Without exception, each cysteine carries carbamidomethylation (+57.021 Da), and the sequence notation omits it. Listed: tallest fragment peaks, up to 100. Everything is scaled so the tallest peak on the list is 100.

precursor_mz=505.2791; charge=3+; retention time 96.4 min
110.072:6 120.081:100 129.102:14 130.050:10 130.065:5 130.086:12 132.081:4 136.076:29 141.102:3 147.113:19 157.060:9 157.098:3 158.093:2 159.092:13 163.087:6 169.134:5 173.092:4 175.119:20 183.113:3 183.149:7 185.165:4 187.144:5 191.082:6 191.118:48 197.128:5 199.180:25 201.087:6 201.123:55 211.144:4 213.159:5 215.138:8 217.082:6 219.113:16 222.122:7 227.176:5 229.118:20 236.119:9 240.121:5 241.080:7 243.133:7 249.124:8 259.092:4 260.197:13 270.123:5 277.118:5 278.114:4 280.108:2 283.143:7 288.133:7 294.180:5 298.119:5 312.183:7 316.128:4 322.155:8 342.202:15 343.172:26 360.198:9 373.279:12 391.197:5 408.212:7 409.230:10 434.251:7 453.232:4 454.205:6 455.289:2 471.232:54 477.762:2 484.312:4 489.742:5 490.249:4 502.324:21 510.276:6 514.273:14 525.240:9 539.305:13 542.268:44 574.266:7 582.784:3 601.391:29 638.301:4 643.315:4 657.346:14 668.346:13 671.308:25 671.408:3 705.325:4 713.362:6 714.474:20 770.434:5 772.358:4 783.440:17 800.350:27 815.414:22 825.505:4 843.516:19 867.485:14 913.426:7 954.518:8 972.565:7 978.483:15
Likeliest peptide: LDGAEADQIIDLLK
Conf.: 90%
Modified residues: none
Calculated monoisotopic mass: 1512.8035 Da
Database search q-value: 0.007
Fragment ions: 129.10 -> y1-H2O, 130.09 -> y1-NH3, 147.11 -> y1, 187.14 -> y3(2+), 201.12 -> a2, 229.12 -> b2, 260.20 -> y2, 373.28 -> y3, 601.39 -> y5, 714.47 -> y6, 825.51 -> y7-NH3, 913.43 -> b9

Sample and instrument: Sample source (organism): Nematostella vectensis. Proteins were proteolysed with trypsin. Spectra were recorded on Q Exactive using HCD fragmentation.